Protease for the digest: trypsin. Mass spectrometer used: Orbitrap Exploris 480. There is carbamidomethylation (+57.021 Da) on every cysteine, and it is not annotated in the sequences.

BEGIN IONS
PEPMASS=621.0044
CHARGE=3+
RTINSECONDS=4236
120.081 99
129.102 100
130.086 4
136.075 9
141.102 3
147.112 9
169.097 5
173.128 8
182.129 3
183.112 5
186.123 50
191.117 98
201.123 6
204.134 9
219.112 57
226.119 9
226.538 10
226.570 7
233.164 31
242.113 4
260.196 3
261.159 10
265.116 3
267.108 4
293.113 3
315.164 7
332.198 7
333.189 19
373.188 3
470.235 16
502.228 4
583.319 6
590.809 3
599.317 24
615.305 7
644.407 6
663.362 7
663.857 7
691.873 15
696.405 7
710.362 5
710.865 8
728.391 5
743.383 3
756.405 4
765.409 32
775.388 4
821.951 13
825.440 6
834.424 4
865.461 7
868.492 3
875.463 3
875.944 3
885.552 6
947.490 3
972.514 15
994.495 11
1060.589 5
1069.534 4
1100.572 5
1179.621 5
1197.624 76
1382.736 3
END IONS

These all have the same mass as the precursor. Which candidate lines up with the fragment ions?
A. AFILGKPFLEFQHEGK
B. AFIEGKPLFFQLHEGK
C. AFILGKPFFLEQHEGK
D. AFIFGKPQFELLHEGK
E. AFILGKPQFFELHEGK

Final answer: D, AFIFGKPQFELLHEGK. b and y ions matched in the spectrum: 8 for A, 8 for B, 7 for C, 17 for D and 8 for E.

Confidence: 0.99
Ion assignments:
y1-H2O: 129.102
imm(F): 120.081
a2: 191.117
y10: 1197.624
b2: 219.112
y2-H2O: 186.123
y13++: 765.409
internal FI-CO: 233.164
y10++: 599.317
internal FGK: 333.189
y4: 470.235
y8: 972.514
y12++: 691.873
y14++: 821.951
internal FI: 261.159
y1: 147.112
internal PQ: 226.119
y2: 204.134
b3: 332.198
y11++ isotope: 663.857
y6: 696.405
y11++: 663.362
y3-H2O: 315.164
y5: 583.319
y7: 825.440
y10-H2O: 1179.621
y9: 1100.572
b13-NH3++: 756.405
internal PQFE: 502.228
y1-NH3: 130.086
internal HE: 267.108
internal PQF: 373.188
y12: 1382.736